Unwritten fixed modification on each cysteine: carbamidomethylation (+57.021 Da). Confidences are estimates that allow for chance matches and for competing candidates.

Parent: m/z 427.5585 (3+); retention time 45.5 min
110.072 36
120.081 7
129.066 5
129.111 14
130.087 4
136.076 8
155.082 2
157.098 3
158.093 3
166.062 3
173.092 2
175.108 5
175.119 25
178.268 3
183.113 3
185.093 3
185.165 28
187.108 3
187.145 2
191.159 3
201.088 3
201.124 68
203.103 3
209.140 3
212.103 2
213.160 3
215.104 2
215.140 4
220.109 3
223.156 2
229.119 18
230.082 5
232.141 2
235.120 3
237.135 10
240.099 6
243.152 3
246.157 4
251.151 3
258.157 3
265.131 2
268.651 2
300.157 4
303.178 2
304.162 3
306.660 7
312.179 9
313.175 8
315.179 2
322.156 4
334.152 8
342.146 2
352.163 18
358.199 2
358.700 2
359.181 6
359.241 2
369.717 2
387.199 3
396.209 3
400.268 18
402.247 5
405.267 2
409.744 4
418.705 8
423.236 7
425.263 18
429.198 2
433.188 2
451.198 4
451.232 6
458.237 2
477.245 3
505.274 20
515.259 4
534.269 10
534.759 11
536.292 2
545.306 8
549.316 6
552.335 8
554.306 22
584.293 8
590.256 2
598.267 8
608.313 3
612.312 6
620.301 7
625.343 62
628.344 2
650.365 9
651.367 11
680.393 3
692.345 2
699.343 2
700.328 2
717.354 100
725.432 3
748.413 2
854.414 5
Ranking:
  LVDVHPDGTATR: 99%
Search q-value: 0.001
Stretches of unproven order: G8-T11
Interpreted peaks: Imm-H (110.072) | y(1)-NH3 (158.093) | y(1) (175.119) | a(2) (185.165) | b(2) (213.160) | y(2)-H2O (258.157) | int. DVH (352.163) | y(7)²⁺ (359.181) | y(8)-H2O²⁺ (418.705) | int. VDVH (451.232) | y(9)²⁺ (477.245) | y(5) (505.274) | y(10)²⁺ (534.759) | y(11)²⁺ (584.293) | y(6) (620.301) | y(7)-H2O (699.343) | y(7)-NH3 (700.328) | y(7) (717.354) | y(8) (854.414)

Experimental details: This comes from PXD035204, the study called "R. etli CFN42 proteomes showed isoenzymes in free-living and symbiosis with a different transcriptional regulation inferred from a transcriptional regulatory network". The sample is from Rhizobium etli CFN 42. Conditions of this sample: strain: CFN42; material: free-living cells; setting: free-living culture; time: 6 h growth; medium: minimal medium with ammonium chloride and succinate. Enzymatic digestion was performed using trypsin. Measured on LTQ (HCD).